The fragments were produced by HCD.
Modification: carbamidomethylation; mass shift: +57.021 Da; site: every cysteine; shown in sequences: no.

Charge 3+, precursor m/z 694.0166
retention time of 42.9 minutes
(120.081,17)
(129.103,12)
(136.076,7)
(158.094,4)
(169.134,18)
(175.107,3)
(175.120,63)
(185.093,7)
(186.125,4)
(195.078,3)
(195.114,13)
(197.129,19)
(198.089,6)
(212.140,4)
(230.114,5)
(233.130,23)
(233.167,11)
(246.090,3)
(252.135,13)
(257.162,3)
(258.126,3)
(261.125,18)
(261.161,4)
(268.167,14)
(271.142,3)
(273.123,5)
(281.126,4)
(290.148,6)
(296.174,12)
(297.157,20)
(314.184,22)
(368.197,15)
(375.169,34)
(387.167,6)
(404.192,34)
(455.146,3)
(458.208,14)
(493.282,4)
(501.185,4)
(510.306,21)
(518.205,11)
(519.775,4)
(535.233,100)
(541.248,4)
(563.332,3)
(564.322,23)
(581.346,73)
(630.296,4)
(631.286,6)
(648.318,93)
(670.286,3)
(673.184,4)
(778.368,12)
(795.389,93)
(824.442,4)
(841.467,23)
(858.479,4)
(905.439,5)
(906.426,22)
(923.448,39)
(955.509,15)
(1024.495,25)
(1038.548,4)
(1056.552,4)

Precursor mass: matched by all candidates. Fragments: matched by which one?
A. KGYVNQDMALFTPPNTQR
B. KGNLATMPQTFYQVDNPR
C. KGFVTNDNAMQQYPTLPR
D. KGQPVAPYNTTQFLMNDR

Final answer: D, KGQPVAPYNTTQFLMNDR.

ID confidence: near certain
Peak annotations: 535.233 -> y4, 648.318 -> y5, 795.389 -> y6, 581.346 -> b6, 175.120 -> y1, 923.448 -> y7, 404.192 -> y3, 375.169 -> int PYN, 1024.495 -> y8, 841.467 -> b8, 564.322 -> b6-NH3, 233.130 -> int PY-CO, 314.184 -> b3, 906.426 -> y7-NH3, 510.306 -> b5, 297.157 -> b3-NH3, 197.129 -> int PV, 261.125 -> int PY, 169.134 -> int PV-CO, 120.081 -> imm F, 955.509 -> b9, 268.167 -> int PVA, 296.174 -> b3-H2O, 778.368 -> y6-NH3, 518.205 -> y4-NH3, 233.167 -> int FL-CO, 136.076 -> imm Y, 631.286 -> y5-NH3, 290.148 -> y2, 387.167 -> y3-NH3, 905.439 -> y7-H2O, 273.123 -> y2-NH3, 230.114 -> int TQ, 158.094 -> y1-NH3, 519.775 -> b10-H2O 2+, 1056.552 -> b10, 493.282 -> b5-NH3, 186.125 -> b2, 1038.548 -> b10-H2O, 261.161 -> int FL, 824.442 -> b8-NH3, 563.332 -> b6-H2O